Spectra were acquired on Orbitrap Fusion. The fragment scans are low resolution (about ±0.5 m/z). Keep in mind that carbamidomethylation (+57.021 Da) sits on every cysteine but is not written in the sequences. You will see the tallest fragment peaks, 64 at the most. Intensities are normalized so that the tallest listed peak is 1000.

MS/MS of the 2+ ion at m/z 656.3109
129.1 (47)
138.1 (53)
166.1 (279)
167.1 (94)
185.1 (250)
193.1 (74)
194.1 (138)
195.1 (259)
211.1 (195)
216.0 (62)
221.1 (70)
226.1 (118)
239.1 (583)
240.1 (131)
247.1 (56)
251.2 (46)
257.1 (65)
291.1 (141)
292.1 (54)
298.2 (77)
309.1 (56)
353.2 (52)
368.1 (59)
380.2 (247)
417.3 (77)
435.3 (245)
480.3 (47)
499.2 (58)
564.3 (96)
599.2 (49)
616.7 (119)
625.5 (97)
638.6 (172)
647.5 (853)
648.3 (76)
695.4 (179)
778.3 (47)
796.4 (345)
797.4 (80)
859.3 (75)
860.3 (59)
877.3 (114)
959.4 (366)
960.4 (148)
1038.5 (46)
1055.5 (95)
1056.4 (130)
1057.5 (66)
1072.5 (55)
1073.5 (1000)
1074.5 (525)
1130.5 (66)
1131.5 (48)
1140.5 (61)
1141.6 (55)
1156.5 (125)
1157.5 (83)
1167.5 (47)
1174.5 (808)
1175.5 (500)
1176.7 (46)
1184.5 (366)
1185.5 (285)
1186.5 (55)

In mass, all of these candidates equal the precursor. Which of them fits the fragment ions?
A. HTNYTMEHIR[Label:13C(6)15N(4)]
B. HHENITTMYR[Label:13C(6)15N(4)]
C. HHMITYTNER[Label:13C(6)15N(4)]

Choice A (HTNYTMEHIR[Label:13C(6)15N(4)]).

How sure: 0.99
Peak assignments: 185.1 is y1; 298.2 is y2; 435.3 is y3; 564.3 is y4; 695.4 is y5; 796.4 is y6; 959.4 is y7; 480.3 is y7²⁺; 1073.5 is y8; 1174.5 is y9; 239.1 is b2; 353.2 is b3; 309.1 is b5²⁺; 877.3 is b7; 417.3 is y3-H2O; 778.3 is y6-H2O; 1055.5 is y8-H2O; 1056.4 is y8-NH3; 1156.5 is y9-H2O; 221.1 is b2-H2O; 499.2 is b4-NH3; 599.2 is b5-H2O; 859.3 is b7-H2O; 211.1 is a2; 647.5 is precursor-H2O²⁺; 797.4 is y6+i; 960.4 is y7+i; 1057.5 is y8-NH3+i; 1074.5 is y8+i; 1175.5 is y9+i